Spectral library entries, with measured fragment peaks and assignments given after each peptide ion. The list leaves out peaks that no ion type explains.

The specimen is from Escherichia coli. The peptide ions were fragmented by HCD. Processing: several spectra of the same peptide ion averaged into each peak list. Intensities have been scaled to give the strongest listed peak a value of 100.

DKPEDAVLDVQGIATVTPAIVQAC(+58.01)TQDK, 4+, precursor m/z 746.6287
226.119/21 <b2-H2O>
228.135/30 <internal VQ>
229.118/23 <internal LD>
244.129/18 <b2>
270.146/20 <internal TPA>
282.181/29 <internal PAI>
491.246/20 <y4>
492.240/23 <b9++>
616.304/30 <y11++>
634.315/22 <b12++>
652.259/44 <y5>
656.284/21 <b6>
723.297/86 <y6>
755.355/55 <b7>
833.343/25 <y7-H2O>
834.331/42 <y7-NH3>
851.348/69 <y7>
868.444/30 <b8>
950.425/76 <y8>
983.468/99 <b9>
1063.510/27 <y9>
1082.538/33 <b10>
1231.601/100 <y11>
1267.621/34 <b12>
1332.651/33 <y12>
Confidence in the match: 99%

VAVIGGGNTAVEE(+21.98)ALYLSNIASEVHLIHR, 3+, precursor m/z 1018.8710
110.071/29 <imm(H)>
136.076/74 <imm(Y)>
143.118/52 <a2>
175.119/75 <y1>
185.165/33 <internal VI-CO>
213.160/29 <internal VI>
270.181/100 <b3>
312.180/28 <y2>
425.263/23 <y3>
538.347/28 <y4>
675.405/28 <y5>
774.473/28 <y6>
990.553/37 <y8>
1061.584/79 <y9>
1174.668/18 <y10>
1219.609/17 <b13>
1288.713/24 <y11>
1290.628/25 <b14>
1308.176/17 <y24++>
1308.659/29 <y24++ 13C>
1328.179/21 <y25-NH3++>
1328.663/24 <y25-NH3++ 13C>
1336.682/88 <y25++>
1375.737/66 <y12>
1393.223/29 <y26++>
1403.713/21 <b15>
1488.838/21 <y13>
1651.894/17 <y14>
Confidence in the match: 99%